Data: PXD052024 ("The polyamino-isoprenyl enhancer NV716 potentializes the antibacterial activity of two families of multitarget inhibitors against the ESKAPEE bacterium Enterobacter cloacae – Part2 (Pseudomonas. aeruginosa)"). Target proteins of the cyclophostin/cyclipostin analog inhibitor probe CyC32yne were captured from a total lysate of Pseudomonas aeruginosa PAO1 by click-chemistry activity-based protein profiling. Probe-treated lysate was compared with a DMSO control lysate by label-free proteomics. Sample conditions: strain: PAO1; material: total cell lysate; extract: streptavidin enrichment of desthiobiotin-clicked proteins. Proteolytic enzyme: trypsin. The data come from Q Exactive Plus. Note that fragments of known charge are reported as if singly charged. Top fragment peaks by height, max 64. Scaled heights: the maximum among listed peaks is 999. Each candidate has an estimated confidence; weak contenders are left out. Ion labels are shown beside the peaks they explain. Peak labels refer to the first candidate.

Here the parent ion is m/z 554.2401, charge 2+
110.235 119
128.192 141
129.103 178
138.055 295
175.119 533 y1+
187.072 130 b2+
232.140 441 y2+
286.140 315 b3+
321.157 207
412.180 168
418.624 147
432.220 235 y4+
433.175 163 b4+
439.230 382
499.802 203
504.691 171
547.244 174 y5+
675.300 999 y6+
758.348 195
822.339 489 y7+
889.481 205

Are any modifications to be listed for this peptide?
Yes, record oxidation on M4.

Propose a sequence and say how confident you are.
1. ADVM[Oxidation]QDAEGR	high